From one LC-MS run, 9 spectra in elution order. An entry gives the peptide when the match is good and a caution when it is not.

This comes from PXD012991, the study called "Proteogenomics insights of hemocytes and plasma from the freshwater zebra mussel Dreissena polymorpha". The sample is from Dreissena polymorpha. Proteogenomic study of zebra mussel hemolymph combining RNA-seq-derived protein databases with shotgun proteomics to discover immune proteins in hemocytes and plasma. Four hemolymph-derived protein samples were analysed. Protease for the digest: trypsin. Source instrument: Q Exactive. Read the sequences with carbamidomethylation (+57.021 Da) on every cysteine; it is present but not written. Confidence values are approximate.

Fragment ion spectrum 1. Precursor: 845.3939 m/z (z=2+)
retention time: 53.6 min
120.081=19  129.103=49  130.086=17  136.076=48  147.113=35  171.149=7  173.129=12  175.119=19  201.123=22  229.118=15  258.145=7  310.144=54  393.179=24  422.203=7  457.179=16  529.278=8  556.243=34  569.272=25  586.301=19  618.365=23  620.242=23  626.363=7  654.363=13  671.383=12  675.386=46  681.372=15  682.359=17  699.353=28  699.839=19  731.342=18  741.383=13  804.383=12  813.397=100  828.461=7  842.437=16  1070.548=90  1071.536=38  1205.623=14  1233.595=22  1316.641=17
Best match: LDLAGRDLTDYM[+15.9949]M[+31.9898]K (90%)
Formula: C70H116N18O26S2
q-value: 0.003
Residues whose order the peaks leave open: L1-D2, L3-R6, L8-D10
Fragment matches:
ion	m/z
y1-H2O	129.103
y1-NH3	130.086
imm Y	136.076
y1	147.113
a2	201.123
b2	229.118
y2	310.144
y3-CH4SO	393.179
y3	457.179
y4-CH4SO	556.243
y4	620.242
b6	626.363
y12^2	731.342
b7	741.383
precursor-CH4SO^2	813.397
b10	1070.548
b12-CH4SO	1316.641

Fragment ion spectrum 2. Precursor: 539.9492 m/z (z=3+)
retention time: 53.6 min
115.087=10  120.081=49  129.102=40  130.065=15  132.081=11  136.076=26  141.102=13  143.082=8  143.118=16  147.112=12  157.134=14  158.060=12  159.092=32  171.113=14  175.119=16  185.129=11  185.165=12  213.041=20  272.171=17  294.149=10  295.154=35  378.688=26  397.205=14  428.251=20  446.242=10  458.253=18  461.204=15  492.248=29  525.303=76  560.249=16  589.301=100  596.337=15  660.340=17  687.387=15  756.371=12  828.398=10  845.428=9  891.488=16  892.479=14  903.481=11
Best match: [+43.0058]-MQKEITALAPPTM[+15.9949]K (45%); or MQK[+43.0058]EITALAPPTM[+15.9949]K (35%)
The site of the modification is ambiguous.
Fragment matches under the best match:
ion	m/z
y1-H2O	129.102
y1	147.112
y2	294.149
y5^2	295.154
b6-H2O^2	378.688
y4-CH4SO	428.251
y4	492.248
y5-CH4SO	525.303
b4	560.249
y5	589.301
y6-CH4SO	596.337
y6	660.340
b6-H2O	756.371
b7-NH3	828.398

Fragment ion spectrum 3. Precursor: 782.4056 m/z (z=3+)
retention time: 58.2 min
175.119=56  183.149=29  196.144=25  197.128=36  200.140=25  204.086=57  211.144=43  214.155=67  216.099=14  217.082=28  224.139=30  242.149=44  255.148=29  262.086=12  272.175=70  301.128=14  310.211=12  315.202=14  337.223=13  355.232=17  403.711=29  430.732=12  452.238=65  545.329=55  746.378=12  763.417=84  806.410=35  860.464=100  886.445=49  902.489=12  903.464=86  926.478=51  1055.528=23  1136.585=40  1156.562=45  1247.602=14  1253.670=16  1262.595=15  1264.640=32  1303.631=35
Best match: QLIVGVNKMDNTEPPFSEK[+43.0058]R (35%)
Fragment matches:
ion	m/z
y1	175.119
a2	214.155
b2-H2O	224.139
b2	242.149
b3-H2O	337.223
b3	355.232
y6^2	403.711
y7^2	452.238
y6	806.410
y7-NH3	886.445
y7	903.464
y10	1247.602

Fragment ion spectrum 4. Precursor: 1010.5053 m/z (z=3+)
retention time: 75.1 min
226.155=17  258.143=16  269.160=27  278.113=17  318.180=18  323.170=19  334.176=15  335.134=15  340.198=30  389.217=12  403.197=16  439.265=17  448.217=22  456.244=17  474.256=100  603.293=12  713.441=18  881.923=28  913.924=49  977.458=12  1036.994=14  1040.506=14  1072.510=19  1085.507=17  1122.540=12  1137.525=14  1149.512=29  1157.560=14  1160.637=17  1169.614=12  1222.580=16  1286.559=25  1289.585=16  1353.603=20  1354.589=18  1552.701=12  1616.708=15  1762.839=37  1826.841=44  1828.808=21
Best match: IGYNPK[+43.0058]AVAFVPISGWHGDNM[+15.9949]IEPTEK (40%)
Fragment matches:
ion	m/z
y2-H2O	258.143
internal-PK[+43.0058]	269.160
internal-YN	278.113
internal-VAF	318.180
b3	334.176
internal-GYN	335.134
internal-PK[+43.0058]A	340.198
internal-AVAF	389.217
internal-PK[+43.0058]AV	439.265
b4	448.217
y4-H2O	456.244
y4	474.256
y5	603.293
y16-CH4SO^2	881.923
y16^2	913.924
y8	977.458
y18^2	1036.994
y19-CH4SO^2	1040.506
y19^2	1072.510
y10-CH4SO	1085.507
y10	1149.512
b21^2	1157.560
y11	1286.559
y14-CH4SO	1552.701
y14	1616.708
y16-CH4SO	1762.839
y16	1826.841

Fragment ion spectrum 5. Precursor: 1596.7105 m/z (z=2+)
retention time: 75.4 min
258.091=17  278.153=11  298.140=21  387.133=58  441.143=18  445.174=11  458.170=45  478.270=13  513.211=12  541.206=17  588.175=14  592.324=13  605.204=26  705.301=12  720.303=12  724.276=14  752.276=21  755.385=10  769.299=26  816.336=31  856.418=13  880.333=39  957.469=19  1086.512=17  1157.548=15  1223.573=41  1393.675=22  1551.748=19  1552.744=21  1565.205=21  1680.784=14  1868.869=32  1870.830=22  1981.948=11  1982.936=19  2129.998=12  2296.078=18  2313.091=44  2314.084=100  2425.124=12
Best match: none found

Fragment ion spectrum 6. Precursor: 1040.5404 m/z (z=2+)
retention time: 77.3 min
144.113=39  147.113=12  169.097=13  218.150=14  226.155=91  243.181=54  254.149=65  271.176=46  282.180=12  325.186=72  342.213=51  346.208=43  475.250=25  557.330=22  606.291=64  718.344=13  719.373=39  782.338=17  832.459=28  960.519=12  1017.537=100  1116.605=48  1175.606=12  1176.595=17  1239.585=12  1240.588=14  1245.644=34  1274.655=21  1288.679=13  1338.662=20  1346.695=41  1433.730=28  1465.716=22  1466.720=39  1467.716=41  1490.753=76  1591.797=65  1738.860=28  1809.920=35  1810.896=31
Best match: K[+43.0058]VAFTGSTEVGQLIMEGAAK (55%); or [+43.0058]-KVAFTGSTEVGQLIMEGAAK (30%)
The site of the modification is ambiguous.
Fragment matches under the best match:
ion	m/z
a1	144.113
y1	147.113
y2	218.150
a2	243.181
b2-NH3	254.149
b2	271.176
b3-NH3	325.186
b3	342.213
y4	346.208
y5	475.250
y6	606.291
y7	719.373
y8	832.459
y9	960.519
y10	1017.537
y11	1116.605
y12	1245.644
y13	1346.695
y14	1433.730
y15	1490.753
y16	1591.797
y17	1738.860

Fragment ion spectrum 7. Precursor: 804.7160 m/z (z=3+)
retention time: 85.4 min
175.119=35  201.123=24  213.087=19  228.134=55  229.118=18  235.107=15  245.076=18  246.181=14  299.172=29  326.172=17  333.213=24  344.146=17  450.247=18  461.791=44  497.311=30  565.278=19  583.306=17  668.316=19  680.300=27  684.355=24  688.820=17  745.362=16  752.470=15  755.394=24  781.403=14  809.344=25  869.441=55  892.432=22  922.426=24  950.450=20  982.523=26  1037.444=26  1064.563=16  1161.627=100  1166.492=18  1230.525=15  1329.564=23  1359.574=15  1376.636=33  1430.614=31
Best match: GVEDLDFFIGDEALNATSYSVK with a sodium ion in place of a proton (+21.982 Da) (unlocalised) (90%)
Fragment matches:
ion	m/z
y2	246.181
internal-ALN	299.172
y3	333.213
internal-VED	344.146
y5	583.306
y13-NH3^2	680.300
y6	684.355
y13^2	688.820
y14^2	745.362
y7	755.394
y8	869.441
y16^2	892.432
y9	982.523
b12	1359.574
y13	1376.636
b13	1430.614

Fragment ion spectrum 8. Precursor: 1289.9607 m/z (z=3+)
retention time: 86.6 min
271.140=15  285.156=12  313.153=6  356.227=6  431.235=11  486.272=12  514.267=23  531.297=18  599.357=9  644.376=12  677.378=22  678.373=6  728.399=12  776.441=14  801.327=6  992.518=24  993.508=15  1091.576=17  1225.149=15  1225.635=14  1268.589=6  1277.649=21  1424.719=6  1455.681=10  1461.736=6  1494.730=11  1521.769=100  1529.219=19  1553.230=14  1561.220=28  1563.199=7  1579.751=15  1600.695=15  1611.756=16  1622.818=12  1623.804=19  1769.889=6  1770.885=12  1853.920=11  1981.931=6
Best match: LFVGNITPDTTEEQFKEM[+15.9949]FTPFGEVSEVFVNAAR picked at isotope +2 (85%)
Formula: C175H261N41O56S
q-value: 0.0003
Residues whose order the peaks leave open: L1-N5, P8-M18, G23-E24, S26-E27, F29-V30, N31-R34
Fragment matches:
ion	m/z
internal-VGN	271.140
internal-GNI	285.156
y4	431.235
b5-NH3	514.267
b5	531.297
b6	644.376
y6	677.378
b7-NH3	728.399
y7	776.441
y9	992.518
y10	1091.576
y12	1277.649
y13	1424.719
y14	1521.769
y27-CH4SO^2	1529.219
y27^2	1561.220
y28-CH4SO^2	1579.751
y28^2	1611.756
y15	1622.818
y16	1769.889
y16 isotope	1770.885

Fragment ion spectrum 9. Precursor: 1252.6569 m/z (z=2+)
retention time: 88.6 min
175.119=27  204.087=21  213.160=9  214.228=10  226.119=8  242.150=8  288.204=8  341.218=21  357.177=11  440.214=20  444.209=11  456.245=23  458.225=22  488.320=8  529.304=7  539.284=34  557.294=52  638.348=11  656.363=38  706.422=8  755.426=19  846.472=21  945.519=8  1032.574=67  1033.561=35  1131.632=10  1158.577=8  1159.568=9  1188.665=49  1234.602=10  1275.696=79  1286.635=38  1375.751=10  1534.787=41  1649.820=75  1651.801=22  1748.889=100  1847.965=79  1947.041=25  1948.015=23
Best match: VTDGALVVVDCVSGVSVQTETVLR picked at isotope +1 (99%)
Formula: C106H183N29O38S
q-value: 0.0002
Residues whose order the peaks leave open: V1-A5, C11-V12, S16-V17, Q18-E20, T21-V22
Fragment matches:
ion	m/z
y1	175.119
internal-LV	213.160
internal-GAL	242.150
y2	288.204
internal-GALV	341.218
internal-DGAL	357.177
b5	444.209
internal-VQTE	458.225
y4	488.320
b6-H2O	539.284
b6	557.294
y12^2	638.348
b7	656.363
b8	755.426
y7	846.472
y9	1032.574
y10	1131.632
y11	1188.665
y12	1275.696
y14	1534.787
y15	1649.820
y16	1748.889
y17	1847.965
y18	1947.041